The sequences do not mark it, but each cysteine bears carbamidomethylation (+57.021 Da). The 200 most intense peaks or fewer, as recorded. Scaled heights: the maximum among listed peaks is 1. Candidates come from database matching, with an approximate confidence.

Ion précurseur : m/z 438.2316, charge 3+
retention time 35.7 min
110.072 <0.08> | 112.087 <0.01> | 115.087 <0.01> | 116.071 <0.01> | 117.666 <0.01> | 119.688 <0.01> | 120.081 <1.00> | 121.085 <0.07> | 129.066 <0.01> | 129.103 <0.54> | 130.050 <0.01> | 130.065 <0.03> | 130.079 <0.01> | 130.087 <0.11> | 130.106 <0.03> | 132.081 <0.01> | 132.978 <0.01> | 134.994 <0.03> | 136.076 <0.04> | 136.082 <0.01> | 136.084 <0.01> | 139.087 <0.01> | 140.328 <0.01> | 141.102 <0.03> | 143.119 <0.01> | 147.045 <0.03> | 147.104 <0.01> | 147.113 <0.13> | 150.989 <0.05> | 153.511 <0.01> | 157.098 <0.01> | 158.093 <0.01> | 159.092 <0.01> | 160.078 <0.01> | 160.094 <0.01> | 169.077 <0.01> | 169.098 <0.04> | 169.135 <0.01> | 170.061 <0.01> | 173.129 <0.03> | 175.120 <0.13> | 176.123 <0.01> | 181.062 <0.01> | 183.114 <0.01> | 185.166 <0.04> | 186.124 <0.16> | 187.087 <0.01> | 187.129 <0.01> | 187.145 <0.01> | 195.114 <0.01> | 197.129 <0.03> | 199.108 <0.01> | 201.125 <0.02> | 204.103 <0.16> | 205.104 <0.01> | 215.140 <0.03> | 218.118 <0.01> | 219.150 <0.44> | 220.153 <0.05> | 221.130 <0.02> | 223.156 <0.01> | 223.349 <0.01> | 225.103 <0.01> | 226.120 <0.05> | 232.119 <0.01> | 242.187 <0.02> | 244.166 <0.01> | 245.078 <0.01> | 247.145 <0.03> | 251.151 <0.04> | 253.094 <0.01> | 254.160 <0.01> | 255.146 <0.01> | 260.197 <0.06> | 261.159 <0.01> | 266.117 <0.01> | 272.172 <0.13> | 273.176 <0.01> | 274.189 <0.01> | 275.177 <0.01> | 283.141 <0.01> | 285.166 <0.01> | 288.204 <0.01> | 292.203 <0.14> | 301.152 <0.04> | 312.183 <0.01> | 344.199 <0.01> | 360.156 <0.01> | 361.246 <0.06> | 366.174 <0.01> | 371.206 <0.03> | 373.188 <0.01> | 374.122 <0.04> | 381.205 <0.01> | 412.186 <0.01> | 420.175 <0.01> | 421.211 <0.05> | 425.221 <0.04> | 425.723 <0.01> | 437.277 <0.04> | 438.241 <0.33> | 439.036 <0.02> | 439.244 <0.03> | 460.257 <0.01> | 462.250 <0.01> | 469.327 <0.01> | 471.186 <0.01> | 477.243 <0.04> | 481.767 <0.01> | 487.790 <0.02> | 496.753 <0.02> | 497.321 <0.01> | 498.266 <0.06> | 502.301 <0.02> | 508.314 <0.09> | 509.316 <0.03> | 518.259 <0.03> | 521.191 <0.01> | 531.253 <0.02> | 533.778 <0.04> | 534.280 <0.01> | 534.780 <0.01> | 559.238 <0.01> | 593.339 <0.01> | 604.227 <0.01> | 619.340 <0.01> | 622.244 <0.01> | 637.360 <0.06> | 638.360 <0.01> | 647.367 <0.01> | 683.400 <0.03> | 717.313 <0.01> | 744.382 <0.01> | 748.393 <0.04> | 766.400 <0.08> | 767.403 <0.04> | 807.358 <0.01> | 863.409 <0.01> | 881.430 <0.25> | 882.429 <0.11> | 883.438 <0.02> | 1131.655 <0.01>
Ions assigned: 120.081 is immonium F | 129.103 is y1-H2O | 219.150 is a2 | 881.430 is y7 | 186.124 is internal GK | 147.113 is y1 | 882.429 is y7 isotope | 130.087 is y1-NH3 | 508.314 is y4 | 766.400 is y6 | 121.085 is immonium F isotope | 361.246 is y3 | 260.197 is y2 | 637.360 is y5 | 220.153 is a2 isotope | 533.778 is y9^2+ | 748.393 is y6-H2O | 374.122 is internal DEE | 301.152 is internal GKD | 767.403 is y6 isotope | 509.316 is y4 isotope | 247.145 is b2 | 197.129 is internal TL-H2O | 215.140 is internal TL | 883.438 is y7 2nd isotope | 496.753 is y8-NH3^2+ | 242.187 is y2-H2O | 245.078 is internal DE | 638.360 is y5 isotope | 863.409 is y7-H2O | 534.780 is y9^2+ 2nd isotope | 187.145 is internal TL-CO | 534.280 is y9^2+ isotope | 521.191 is internal DEEF | 619.340 is y5-H2O | 157.098 is internal VG | 187.129 is internal GK isotope
Candidate peptides:
* FVGKDEEFTLK (99%)
Mods: none | Molecular formula: C61H93N13O19 | Error: +1.4 ppm | Share of listed intensity explained: 60% | Backbone bonds with an ion: 8 of 10 | Source protein: Fascin-2 (FSCN2, O14926) | Residues: 367-377 | Protein's organism: Homo sapiens | Stretches of unproven order: F1-V2, G3-K4

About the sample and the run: Material from Homo sapiens was analysed. Spectra were acquired by HCD fragmentation.